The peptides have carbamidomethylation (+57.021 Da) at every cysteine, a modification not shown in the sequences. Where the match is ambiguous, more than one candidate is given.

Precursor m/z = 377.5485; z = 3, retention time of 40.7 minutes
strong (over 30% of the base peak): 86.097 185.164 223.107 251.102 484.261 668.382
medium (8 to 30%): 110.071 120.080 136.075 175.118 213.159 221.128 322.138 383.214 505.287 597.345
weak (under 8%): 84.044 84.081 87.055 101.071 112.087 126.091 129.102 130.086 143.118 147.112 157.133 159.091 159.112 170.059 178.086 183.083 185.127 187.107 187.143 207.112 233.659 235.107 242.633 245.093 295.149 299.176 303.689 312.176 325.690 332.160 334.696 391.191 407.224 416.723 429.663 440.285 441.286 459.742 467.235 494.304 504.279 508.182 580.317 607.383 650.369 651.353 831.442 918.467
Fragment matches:
  86.097 immonium L/I
  223.107 SY-CO internal
  668.382 y(6)
  185.164 a(2)
  484.261 y(4)
  251.102 SY internal
  597.345 y(5)
  175.118 y(1)
  322.138 SYA internal
  136.075 immonium Y
  383.214 y(3)
  213.159 b(2)
  110.071 immonium H
  312.176 y(2)
  831.442 y(7)
  207.112 YA-CO internal
  235.107 YA internal
  157.133 AL-CO internal
  650.369 y(6)-H2O
  651.353 y(6)-NH3
  459.742 y(8)(2+)
  187.107 VS internal
  299.176 y(5)(2+)
  242.633 y(4)(2+)
  185.127 AL internal
  580.317 y(5)-NH3
  334.696 y(6)(2+)
  159.112 VS-CO internal
  295.149 y(2)-NH3
  112.087 immonium R-NH3
  325.690 y(6)-H2O(2+)
  467.235 y(4)-NH3
  407.224 y(7)-H2O(2+)
Assignment: LVSYALTAHR, probability 0.99
Modified residues: none
Molecular formula: C51H83N15O14
Intensity explained: 83%
Cleavages seen: 8 of 9
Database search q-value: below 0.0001
Source protein: Cytochrome P450 (RAM_03255, A0A9R0NR85)
Position in protein: 114-123

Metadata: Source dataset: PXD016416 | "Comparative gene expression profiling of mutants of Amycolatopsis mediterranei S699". Organism(s): Amycolatopsis mediterranei S699. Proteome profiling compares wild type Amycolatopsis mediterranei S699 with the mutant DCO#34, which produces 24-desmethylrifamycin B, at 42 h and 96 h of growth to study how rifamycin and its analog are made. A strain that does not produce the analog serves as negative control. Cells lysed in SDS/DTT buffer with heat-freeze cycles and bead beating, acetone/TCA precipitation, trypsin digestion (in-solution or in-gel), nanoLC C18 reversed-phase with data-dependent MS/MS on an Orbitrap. Conditions of this sample: material: cells. Proteins were cut into peptides with trypsin. Instrument | Q Exactive.